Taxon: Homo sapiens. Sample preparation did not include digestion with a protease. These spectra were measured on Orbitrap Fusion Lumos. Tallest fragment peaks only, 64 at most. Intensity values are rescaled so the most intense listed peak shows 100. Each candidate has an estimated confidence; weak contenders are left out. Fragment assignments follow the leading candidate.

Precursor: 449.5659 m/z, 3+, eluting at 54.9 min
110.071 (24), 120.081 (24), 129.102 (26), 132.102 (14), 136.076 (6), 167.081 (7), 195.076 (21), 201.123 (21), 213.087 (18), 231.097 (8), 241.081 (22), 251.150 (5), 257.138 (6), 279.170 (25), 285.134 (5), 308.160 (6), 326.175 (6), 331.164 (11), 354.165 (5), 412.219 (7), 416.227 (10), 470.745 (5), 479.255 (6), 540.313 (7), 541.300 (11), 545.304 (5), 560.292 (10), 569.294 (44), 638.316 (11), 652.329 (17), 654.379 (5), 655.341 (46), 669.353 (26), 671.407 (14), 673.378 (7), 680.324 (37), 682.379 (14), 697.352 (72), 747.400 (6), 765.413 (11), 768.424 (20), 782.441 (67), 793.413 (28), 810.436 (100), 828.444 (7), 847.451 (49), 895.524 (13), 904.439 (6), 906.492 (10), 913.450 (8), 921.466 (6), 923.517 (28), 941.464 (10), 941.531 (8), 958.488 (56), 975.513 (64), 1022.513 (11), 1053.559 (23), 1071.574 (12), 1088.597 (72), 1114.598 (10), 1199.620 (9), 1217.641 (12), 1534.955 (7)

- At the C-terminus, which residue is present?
  Phenylalanine (F)

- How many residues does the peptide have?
  Its length is 10 residues.

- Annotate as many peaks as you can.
  imm(H) (110.07) | imm(F) (120.08) | a2+ (231.10) | b2-H2O+ (241.08) | y2+ (279.17) | b3-H2O+ (354.17) | y3+ (416.23) | internal-QRQF (560.29) | internal-RQFH (569.29) | y6+ (847.45) | b7-H2O+ (913.45) | y7-NH3+ (958.49) | y7+ (975.51) | y8-NH3+ (1071.57) | y8+ (1088.60) | y9-H2O+ (1199.62) | y9+ (1217.64)

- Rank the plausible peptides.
  EELQRQFHLF - 0.99

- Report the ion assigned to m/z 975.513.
  The m/z 975.513 peak is y7+, meaning the last 7 residues (QRQFHLF), charge 1+.